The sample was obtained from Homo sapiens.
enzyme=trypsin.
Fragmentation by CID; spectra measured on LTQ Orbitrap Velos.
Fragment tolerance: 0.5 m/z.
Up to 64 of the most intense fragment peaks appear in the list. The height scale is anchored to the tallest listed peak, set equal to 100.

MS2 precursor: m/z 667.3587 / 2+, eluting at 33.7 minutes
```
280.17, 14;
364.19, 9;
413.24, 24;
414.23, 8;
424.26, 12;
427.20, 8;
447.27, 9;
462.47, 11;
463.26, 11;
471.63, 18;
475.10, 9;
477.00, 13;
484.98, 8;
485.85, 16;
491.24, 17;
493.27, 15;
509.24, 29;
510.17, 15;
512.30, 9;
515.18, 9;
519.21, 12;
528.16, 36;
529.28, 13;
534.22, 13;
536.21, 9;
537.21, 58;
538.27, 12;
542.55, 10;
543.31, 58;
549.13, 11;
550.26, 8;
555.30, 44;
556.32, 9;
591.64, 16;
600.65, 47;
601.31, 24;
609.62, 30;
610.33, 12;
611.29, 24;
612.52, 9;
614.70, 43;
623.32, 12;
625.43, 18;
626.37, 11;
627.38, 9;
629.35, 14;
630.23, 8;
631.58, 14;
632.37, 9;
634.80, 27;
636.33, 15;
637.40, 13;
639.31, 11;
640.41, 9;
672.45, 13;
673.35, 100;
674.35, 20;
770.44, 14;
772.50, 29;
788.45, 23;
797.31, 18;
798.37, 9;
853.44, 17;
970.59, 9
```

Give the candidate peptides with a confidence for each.
R(+10)GVTIK(+8)PTVDDD
Posterior probability: 0.99
Could also be: none close

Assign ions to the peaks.
364.19 y3, 424.26 b4, 509.24 a5, 519.21 b5-18, 537.21 b5, 538.27 b5 isotope, 543.31 b10(2+), 673.35 b6, 674.35 b6 isotope, 770.44 b7, 797.31 y7, 798.37 y7 isotope, 853.44 b8-18, 970.59 b9

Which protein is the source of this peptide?
Eukaryotic translation initiation factor 2 subunit 3B (EIF2S3B, Q2VIR3), residues 461 to 472 (not unique: other genes encoding it, 1).

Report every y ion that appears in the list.
y3 and y7.